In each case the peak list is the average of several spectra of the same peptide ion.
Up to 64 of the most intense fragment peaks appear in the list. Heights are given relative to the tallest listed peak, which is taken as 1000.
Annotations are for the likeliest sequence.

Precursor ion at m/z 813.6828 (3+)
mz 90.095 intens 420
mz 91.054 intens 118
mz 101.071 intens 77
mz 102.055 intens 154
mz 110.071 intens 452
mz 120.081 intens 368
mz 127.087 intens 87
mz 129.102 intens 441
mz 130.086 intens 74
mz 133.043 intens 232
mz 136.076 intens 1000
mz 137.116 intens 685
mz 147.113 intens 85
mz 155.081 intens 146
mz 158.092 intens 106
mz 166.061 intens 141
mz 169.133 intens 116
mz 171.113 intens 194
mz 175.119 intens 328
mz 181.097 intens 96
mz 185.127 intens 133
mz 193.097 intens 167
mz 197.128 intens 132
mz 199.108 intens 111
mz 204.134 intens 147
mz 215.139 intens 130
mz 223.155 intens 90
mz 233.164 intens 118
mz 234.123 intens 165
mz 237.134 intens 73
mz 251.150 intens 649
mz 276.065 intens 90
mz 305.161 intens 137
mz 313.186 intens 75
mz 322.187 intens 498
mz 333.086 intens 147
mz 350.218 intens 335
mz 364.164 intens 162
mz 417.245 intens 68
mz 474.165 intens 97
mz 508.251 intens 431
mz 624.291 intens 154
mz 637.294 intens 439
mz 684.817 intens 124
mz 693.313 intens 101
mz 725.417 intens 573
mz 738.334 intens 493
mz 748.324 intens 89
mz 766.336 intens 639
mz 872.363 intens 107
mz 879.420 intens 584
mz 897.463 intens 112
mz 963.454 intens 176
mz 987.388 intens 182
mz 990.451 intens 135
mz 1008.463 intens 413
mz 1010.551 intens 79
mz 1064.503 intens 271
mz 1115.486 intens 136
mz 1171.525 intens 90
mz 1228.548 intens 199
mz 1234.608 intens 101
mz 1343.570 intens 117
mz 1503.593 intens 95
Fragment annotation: 175.119 -> y1, 322.187 -> y2, 508.251 -> y4, 637.294 -> y5, 766.336 -> y6, 879.420 -> y7, 1008.463 -> y8, 1171.525 -> y9, 1228.548 -> y10, 1343.570 -> y11, 1503.593 -> y12, 251.150 -> b2, 350.218 -> b3, 624.291 -> b6, 738.334 -> b7, 158.092 -> y1-NH3, 305.161 -> y2-NH3, 748.324 -> y6-H2O, 990.451 -> y8-H2O, 223.155 -> a2, 171.113 -> int PT-CO, 181.097 -> int PT-H2O, 199.108 -> int PT, 237.134 -> int HV, 276.065 -> int C[Carbamidomethyl]D, 333.086 -> int C[Carbamidomethyl]DG, 474.165 -> int PTC[Carbamidomethyl]D, 102.055 -> imm(E), 110.071 -> imm(H), 120.081 -> imm(F), 133.043 -> imm(C(cam)), 136.076 -> imm(Y)
Top hit: LHVCGNNPTC[Carbamidomethyl]DGYEIEEGEFR
Posterior probability: 99%
Competing matches: n/a
Calculated mass: 2438.0267 Da | Explained intensity: 62% | Bonds covered: 15 of 20 | Order not fixed by the main ion series: L1-H2, C4-N6, P8-T9, G18-E19

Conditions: Species: Escherichia coli. Dissociation method: HCD.